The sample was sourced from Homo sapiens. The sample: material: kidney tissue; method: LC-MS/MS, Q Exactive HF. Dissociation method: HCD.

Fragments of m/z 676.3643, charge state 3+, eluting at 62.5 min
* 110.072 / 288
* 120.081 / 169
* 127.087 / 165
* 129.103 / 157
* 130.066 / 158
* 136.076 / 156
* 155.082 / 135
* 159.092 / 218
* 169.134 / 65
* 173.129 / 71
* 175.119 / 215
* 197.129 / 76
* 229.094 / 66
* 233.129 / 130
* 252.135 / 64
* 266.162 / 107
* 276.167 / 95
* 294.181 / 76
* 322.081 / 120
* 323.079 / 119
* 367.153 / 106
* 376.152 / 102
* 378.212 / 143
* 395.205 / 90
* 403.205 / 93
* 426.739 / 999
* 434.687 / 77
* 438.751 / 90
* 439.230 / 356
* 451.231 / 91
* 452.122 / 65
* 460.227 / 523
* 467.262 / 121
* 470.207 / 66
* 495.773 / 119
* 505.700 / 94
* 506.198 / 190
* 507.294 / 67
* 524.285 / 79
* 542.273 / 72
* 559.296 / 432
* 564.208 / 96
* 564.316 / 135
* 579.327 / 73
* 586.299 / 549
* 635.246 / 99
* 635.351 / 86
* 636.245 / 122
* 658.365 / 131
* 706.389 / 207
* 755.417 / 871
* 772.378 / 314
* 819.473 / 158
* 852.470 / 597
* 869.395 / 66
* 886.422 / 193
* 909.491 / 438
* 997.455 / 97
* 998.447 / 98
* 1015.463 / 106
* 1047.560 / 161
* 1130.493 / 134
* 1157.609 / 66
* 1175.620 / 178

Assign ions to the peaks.
175.119	y1 +R
403.205	y5
460.227	y6 +G
559.296	y7 +V
658.365	y8 +V
755.417	y9 +P
378.212	y9^2
852.470	y10 +P
426.739	y10^2
909.491	y11 +G
155.082	b2 +GP
451.231	b6
564.316	b7 +I
635.351	b8 +A
706.389	b9 +A
819.473	b10 +L
1047.560	b14
1175.620	b16 +AG
542.273	y7-17
1157.609	b16-18
127.087	a2
169.134	int. PV-28
197.129	int. PV
229.094	int. GGGG
252.135	int. PGP
294.181	int. PPV
467.262	int. PVVGGG
507.294	int. PGPAAI

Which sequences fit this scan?
GPGPAAIAALGGGGAGPPVVGGGGGR, probability 0.98

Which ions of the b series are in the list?
b2, b6, b7, b8, b9, b10, b14 and b16.